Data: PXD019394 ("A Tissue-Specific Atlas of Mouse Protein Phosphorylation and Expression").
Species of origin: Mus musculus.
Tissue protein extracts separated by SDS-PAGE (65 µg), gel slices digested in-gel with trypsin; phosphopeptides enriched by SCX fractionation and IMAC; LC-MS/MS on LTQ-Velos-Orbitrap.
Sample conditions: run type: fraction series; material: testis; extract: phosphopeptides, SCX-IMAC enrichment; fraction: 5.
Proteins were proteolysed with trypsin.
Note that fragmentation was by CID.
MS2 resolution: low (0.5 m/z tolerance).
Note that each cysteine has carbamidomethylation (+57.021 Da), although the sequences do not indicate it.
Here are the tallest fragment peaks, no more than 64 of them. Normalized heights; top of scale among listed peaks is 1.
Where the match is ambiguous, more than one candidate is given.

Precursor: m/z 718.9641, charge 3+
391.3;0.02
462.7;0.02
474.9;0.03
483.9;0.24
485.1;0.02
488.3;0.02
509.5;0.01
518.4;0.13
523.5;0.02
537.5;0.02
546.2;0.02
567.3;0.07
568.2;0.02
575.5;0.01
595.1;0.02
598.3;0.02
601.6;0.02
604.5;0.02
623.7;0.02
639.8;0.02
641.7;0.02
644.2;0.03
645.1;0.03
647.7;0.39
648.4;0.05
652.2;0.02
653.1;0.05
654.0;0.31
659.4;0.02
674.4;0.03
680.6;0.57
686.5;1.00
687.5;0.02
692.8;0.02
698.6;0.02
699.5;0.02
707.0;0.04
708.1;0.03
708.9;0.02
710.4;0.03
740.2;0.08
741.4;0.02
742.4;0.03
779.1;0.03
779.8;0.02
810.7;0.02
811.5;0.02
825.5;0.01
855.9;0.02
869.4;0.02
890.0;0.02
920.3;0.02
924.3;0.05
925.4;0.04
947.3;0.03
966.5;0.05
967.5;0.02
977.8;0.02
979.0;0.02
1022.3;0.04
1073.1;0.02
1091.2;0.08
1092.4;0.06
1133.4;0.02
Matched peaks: 653.1 [y5+]; 740.2 [y6+ +S]; 966.5 [y8+ +PE]; 483.9 [y8++]; 1133.4 [y9+ +S(+79.97)]; 567.3 [y9++]; 623.7 [y10++ +I]; 598.3 [b5+]; 742.4 [b7+ +GS]; 1022.3 [b9+ +S(+79.97)I]; 947.3 [b16++]; 518.4 [y9-H3PO4++]; 924.3 [b9-H3PO4+]; 1091.2 [b10-H3PO4+]; 546.2 [b10-H3PO4++]; 686.5 [precursor-H3PO4+++]; 741.4 [y6+ iso1]; 967.5 [y8+ iso1]; 1092.4 [b10-H3PO4+ iso1]
Peptide matches:
* VTFHIGSS(+79.97)IS(+79.97)PESDFESR	65%
* VTFHIGS(+79.97)SIS(+79.97)PESDFESR	35%
The doubt is over which residue is modified.
Protein match: Folliculin-interacting protein 2 (Fnip2, Q80TD3); Residues: 714-731; Species: Mus musculus